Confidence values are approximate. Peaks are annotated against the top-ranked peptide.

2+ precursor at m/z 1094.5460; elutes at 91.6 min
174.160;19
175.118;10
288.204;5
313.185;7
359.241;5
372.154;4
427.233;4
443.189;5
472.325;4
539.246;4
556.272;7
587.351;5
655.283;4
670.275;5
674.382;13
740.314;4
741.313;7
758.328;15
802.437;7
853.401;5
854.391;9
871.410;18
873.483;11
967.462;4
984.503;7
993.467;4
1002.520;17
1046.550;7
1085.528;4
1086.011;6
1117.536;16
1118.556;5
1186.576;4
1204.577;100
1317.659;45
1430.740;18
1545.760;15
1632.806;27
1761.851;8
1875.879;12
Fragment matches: 175.118 y1+, 288.204 y2+, 359.241 y3+, 472.325 y4+, 587.351 y5+, 674.382 y6+, 802.437 y7+, 873.483 y8+, 1002.520 y9+, 1117.536 y10+, 1204.577 y11+, 1317.659 y12+, 1430.740 y13+, 1545.760 y14+, 1632.806 y15+, 1761.851 y16+, 1875.879 y17+, 313.185 b3+, 427.233 b4+, 556.272 b5+, 758.328 b7+, 871.410 b8+, 984.503 b9+, 1186.576 b11+, 993.467 y18-H2O++, 539.246 b5-NH3+, 740.314 b7-H2O+, 741.313 b7-NH3+, 853.401 b8-H2O+, 854.391 b8-NH3+, 967.462 b9-NH3+, 1085.528 precursor-H2O++, 1086.011 precursor-NH3++, 443.189 int AQNE
Best match: IAQNESDLISDEAQSDLALR [0.90]
Elemental formula: C90H150N26O37 | Intensity explained: 91% | Cleavages seen: 17 of 19 | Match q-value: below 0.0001 | Measured neutral mass: 2187.077 Da | Order not fixed by the main ion series: I1-Q3

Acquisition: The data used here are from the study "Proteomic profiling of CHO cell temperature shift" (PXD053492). The biological source of the sample is Cricetulus griseus. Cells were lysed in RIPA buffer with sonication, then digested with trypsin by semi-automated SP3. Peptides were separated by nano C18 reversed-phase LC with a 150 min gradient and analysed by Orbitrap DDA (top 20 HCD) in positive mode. Experimental condition: strain: CHO-K1 (monoclonal antibody producing); material: cells; medium: SFM-II; treatment: temperature shift to 31 °C. Protein digestion was performed with trypsin. Run on Orbitrap Eclipse, fragmented with HCD.